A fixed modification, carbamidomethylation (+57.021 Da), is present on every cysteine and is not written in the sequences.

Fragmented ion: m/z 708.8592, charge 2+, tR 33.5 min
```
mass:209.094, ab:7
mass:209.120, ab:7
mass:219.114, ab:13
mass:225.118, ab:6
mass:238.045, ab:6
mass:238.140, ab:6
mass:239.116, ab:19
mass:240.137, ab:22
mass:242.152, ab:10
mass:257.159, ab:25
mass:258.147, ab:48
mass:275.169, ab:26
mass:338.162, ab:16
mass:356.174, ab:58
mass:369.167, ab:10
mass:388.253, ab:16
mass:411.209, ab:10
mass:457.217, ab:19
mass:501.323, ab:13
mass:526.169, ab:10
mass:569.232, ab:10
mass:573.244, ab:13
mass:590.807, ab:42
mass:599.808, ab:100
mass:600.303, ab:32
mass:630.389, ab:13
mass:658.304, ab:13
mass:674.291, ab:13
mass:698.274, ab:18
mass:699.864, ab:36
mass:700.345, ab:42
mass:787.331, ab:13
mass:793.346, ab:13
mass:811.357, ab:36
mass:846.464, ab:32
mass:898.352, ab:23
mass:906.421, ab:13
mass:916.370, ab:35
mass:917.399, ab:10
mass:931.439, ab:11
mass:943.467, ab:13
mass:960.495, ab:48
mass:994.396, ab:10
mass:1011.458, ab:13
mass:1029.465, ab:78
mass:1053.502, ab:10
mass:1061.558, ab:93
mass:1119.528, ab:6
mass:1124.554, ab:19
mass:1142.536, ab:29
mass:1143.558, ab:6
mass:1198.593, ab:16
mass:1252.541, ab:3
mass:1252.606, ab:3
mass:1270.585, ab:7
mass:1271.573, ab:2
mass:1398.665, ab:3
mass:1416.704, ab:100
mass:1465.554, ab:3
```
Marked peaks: 275.169 y2, 388.253 y3, 630.389 y5, 846.464 y7, 960.495 y8, 1061.558 y9, 1198.593 y10, 599.808 y10++, 219.114 b2, 356.174 b3, 457.217 b4, 658.304 b6, 787.331 b7, 916.370 b8, 1029.465 b9, 1142.536 b10, 1270.585 b11, 257.159 y2-H2O, 258.147 y2-NH3, 943.467 y8-NH3, 590.807 y10-H2O++, 338.162 b3-H2O, 898.352 b8-H2O, 1011.458 b9-H2O, 1124.554 b10-H2O, 1252.606 b11-H2O, 699.864 precursor-H2O++, 700.345 precursor-NH3++, 1416.704 precursor
Candidate peptides:
* FAHTNSEELLQK (confident)
Modifications: none | Calculated mass: 1415.7045 Da | Intensity explained: 75% | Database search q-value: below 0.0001 | Measured neutral mass: 1415.704 Da

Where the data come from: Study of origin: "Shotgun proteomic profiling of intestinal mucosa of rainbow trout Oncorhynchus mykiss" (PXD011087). This sample is of Oncorhynchus mykiss origin. Sample conditions: material: posterior intestinal mucosa; treatment: Yersinia ruckeri biotype 2 (A7959-11) bath exposure; time: 3 days post exposure; extract: FASP tryptic digest. Protease: trypsin. Acquired on TripleTOF 5600.